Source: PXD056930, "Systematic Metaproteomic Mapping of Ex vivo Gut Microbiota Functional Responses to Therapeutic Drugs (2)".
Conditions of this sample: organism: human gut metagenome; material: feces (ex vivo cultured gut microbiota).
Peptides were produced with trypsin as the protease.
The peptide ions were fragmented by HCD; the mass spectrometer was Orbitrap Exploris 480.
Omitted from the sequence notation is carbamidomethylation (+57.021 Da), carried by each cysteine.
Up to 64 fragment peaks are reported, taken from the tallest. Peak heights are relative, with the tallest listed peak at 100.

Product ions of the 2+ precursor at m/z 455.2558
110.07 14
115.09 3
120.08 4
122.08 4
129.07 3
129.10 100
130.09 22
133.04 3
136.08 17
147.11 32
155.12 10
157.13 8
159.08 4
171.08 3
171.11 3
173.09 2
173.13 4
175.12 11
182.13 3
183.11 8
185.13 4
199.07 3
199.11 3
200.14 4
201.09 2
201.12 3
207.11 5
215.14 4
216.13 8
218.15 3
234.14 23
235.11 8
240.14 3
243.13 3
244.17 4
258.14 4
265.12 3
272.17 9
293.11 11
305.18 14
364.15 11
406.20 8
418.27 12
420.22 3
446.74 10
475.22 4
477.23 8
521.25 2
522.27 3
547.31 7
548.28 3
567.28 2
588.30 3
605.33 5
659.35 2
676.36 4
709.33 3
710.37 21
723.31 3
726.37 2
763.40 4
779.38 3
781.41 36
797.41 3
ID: KAYELASK (prob. 0.99)
Matched intensity: 78%
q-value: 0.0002
Order not fixed by the main ion series: none
Annotated peaks:
110.07 14 n/a
115.09 3 n/a
120.08 4 n/a
122.08 4 n/a
129.07 3 n/a
129.10 100 y1-H2O
130.09 22 y1-NH3
133.04 3 n/a
136.08 17 imm(Y)
147.11 32 y1
155.12 10 n/a
157.13 8 LA-CO internal
159.08 4 AS internal
171.08 3 n/a
171.11 3 n/a
173.09 2 n/a
173.13 4 n/a
175.12 11 n/a
182.13 3 b2-H2O
183.11 8 b2-NH3
185.13 4 LA internal
199.07 3 n/a
199.11 3 n/a
200.14 4 b2
201.09 2 n/a
201.12 3 y4-NH3^2
207.11 5 AY-CO internal
215.14 4 EL-CO internal
216.13 8 y2-H2O
218.15 3 n/a
234.14 23 y2
235.11 8 AY internal
240.14 3 n/a
243.13 3 EL internal
244.17 4 n/a
258.14 4 n/a
265.12 3 YE-CO internal
272.17 9 n/a
293.11 11 YE internal
305.18 14 y3
364.15 11 AYE internal
406.20 8 YEL internal
418.27 12 y4
420.22 3 n/a
446.74 10 precursor-NH3^2
475.22 4 b4-NH3
477.23 8 AYEL internal
521.25 2 n/a
522.27 3 n/a
547.31 7 y5
548.28 3 n/a
567.28 2 n/a
588.30 3 b5-NH3
605.33 5 b5
659.35 2 b6-NH3
676.36 4 b6
709.33 3 n/a
710.37 21 y6
723.31 3 n/a
726.37 2 n/a
763.40 4 b7
779.38 3 n/a
781.41 36 y7
797.41 3 n/a